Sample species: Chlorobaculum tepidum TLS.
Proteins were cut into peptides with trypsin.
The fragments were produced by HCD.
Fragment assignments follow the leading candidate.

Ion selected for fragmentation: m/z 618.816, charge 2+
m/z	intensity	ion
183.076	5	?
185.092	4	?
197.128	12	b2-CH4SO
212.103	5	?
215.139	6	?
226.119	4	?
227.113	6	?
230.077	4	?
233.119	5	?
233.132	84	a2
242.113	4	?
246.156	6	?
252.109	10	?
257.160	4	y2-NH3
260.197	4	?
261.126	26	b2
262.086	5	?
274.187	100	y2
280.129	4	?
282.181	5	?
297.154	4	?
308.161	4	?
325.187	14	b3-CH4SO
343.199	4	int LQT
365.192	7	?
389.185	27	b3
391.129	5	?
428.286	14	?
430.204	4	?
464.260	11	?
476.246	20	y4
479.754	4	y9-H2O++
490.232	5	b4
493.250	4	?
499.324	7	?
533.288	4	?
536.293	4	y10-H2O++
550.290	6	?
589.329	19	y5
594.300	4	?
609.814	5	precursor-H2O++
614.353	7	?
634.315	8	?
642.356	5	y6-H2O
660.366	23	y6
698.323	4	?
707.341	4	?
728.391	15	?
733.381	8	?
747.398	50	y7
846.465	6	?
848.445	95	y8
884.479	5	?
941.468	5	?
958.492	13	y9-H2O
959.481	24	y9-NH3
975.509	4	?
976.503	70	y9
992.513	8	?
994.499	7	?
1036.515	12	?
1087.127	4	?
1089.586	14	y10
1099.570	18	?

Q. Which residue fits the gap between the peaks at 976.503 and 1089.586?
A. The separation is 113.083, consistent with leucine or isoleucine (L/I) at residue mass 113.084.

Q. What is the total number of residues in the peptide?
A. It contains 11 residues.

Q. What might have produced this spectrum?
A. M[+15.9949]LQTSAISDVR
How sure: 0.99
Could also be: -
Another precursor seems to contribute: M[+15.9949]NELVEAATRS, charge 2, m/z 618.80; its peaks: 262.086: b2, 391.129: b3, 634.315: y6, 733.381: y7, 846.465: y8, 975.509: y9